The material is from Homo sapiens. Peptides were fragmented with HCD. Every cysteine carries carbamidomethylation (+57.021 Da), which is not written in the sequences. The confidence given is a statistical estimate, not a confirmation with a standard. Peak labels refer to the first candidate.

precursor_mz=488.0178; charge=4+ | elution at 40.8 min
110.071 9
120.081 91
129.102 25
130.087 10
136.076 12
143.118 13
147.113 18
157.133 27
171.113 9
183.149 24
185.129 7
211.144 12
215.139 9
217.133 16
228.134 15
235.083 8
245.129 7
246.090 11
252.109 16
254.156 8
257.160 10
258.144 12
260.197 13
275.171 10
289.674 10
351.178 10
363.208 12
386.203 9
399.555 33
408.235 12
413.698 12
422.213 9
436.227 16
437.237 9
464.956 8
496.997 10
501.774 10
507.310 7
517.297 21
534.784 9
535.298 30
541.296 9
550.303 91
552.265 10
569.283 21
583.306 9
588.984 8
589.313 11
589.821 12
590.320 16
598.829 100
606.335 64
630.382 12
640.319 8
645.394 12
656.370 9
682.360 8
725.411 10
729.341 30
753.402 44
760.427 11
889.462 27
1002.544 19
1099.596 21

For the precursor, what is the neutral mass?
It is 1948.042 Da, since (m/z − 1.00728) × 4 gives that value.

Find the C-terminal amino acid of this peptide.
Lysine, i.e. K.

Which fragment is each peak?
- 110.071: imm H
- 120.081: imm F
- 129.102: y1-18
- 130.087: y1-17
- 143.118: VA-28 internal
- 147.113: y1
- 157.133: a2
- 171.113: VA internal
- 183.149: PL-28 internal
- 185.129: b2
- 211.144: PL internal
- 217.133: FP-28 internal
- 228.134: LN internal
- 245.129: FP internal
- 252.109: NH internal
- 257.160: y2-18
- 258.144: y2-17
- 275.171: y2
- 351.178: NHV internal
- 386.203: y3-18
- 399.555: y10^3+
- 408.235: a4
- 422.213: NHVA internal
- 436.227: b4
- 437.237: PPLE internal
- 501.774: y8^2+
- 517.297: y4
- 535.298: b5
- 541.296: y9-18^2+
- 550.303: y9^2+
- 552.265: PPLED internal
- 583.306: PLEDK internal
- 588.984: y15^3+
- 589.313: b6-17
- 589.821: y10-18^2+
- 590.320: y10-17^2+
- 598.829: y10^2+
- 606.335: b6
- 645.394: y5
- 725.411: a7
- 753.402: b7
- 889.462: y7
- 1002.544: y8
- 1099.596: y9

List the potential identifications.
ALNHVAFPPLEDKLEQK
Confidence: 99%